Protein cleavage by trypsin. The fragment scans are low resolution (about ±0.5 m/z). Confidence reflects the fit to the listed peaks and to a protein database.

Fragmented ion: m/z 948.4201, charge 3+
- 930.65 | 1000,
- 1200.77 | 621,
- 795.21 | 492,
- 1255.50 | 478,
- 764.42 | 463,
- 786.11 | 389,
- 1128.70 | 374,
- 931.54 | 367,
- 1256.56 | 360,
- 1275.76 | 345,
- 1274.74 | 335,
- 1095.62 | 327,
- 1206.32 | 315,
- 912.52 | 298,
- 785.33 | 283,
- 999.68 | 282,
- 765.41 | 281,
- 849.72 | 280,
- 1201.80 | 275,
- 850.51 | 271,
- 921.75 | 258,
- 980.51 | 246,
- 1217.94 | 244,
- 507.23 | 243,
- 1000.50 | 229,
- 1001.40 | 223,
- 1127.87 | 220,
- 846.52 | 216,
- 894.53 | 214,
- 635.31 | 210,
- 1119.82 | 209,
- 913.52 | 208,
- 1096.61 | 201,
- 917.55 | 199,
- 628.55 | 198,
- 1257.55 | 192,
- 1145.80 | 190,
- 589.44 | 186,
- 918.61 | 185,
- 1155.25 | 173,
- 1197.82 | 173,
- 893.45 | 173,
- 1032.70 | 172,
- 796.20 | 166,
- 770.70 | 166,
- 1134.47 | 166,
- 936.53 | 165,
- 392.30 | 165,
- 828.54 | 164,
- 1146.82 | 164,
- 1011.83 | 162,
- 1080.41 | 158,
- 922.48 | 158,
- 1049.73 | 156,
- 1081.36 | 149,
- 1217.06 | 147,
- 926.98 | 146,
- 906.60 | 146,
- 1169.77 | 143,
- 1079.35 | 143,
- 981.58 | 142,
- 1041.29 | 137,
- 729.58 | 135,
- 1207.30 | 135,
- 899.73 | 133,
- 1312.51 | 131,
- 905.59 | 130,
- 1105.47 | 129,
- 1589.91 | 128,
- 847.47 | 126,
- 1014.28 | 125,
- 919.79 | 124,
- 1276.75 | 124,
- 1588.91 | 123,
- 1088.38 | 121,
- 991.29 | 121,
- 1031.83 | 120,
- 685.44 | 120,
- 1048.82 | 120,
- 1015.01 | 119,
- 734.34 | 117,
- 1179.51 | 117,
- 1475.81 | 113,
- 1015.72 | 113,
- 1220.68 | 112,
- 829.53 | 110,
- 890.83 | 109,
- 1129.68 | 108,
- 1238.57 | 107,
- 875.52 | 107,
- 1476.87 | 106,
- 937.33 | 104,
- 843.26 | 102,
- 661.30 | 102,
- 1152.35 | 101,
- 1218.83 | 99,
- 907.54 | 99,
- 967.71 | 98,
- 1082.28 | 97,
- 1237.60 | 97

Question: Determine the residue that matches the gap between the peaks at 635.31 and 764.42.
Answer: The spacing comes out at 129.11. That corresponds to glutamate (E), residue mass 129.04.

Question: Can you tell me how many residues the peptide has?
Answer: 26 residues in total.

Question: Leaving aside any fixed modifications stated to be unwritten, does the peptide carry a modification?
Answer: Yes; carbamidomethylation on C17 and carbamidomethylation on C25.

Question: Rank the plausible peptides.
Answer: LYGVGVGTVADLESNLC[Carbamidomethyl]DSEEQDGC[Carbamidomethyl]R
Reliability: confident

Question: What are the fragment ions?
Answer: 795.21 b16++; 1255.50 y10; 764.42 y6; 1256.56 y10 isotope; 1274.74 b13; 1095.62 y9; 1206.32 y22++; 785.33 y13++; 999.68 y17++; 765.41 y6 isotope; 980.51 y8; 507.23 y4; 846.52 b9; 635.31 y5; 1096.61 y9 isotope; 917.55 b10; 1145.80 b12; 589.44 b6; 893.45 y7; 1032.70 b11; 392.30 y3; 828.54 b9-H2O; 1146.82 b12 isotope; 906.60 y15++; 981.58 y8 isotope; 729.58 b15-H2O++ or b8-H2O; 1589.91 b16 isotope; 847.47 b9 isotope; 1588.91 b16; 1475.81 b15; 829.53 b9-H2O isotope; 1476.87 b15 isotope